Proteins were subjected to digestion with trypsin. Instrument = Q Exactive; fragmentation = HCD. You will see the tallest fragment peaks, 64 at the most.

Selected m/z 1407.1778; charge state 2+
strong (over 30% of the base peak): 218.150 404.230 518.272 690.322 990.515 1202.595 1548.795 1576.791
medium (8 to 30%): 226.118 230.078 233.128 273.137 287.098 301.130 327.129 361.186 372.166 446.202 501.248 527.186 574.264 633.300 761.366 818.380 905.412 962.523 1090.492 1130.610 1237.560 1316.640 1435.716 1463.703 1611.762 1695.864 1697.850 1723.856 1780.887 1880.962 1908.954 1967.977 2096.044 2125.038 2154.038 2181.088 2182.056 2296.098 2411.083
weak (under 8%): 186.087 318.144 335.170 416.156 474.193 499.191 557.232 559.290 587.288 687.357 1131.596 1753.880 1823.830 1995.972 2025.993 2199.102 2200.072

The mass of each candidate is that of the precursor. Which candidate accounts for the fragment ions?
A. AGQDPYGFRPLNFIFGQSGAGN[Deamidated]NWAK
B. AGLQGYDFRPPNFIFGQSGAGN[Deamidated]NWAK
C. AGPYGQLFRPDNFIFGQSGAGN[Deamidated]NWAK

C
Number of matched b and y ions: 23 for A, 21 for B and 25 for C.

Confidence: 0.95
Peaks accounted for: internal-GQ at 186.087; y2 at 218.150; b3 at 226.118; internal-DN at 230.078; internal-NW-CO at 273.137; internal-GN[Deamidated]N at 287.098; internal-NW at 301.130; internal-GPY at 318.144; internal-PDN at 327.129; internal-NWA at 372.166; y3 at 404.230; internal-N[Deamidated]NW at 416.156; b5 at 446.202; y4-NH3 at 501.248; y4 at 518.272; b6-NH3 at 557.232; internal-PYGQL at 559.290; b6 at 574.264; y5 at 633.300; y6 at 690.322; y7 at 761.366; y8 at 818.380; y9 at 905.412; a9 at 962.523; b9 at 990.515; y11 at 1090.492; b11 at 1202.595; y12 at 1237.560; b12 at 1316.640; a13 at 1435.716; b13 at 1463.703; a14 at 1548.795; b14 at 1576.791; y15 at 1611.762; a15 at 1695.864; b15 at 1723.856; b16 at 1780.887; y17 at 1823.830; b17 at 1908.954; a18 at 1967.977; b18 at 1995.972; b22 at 2296.098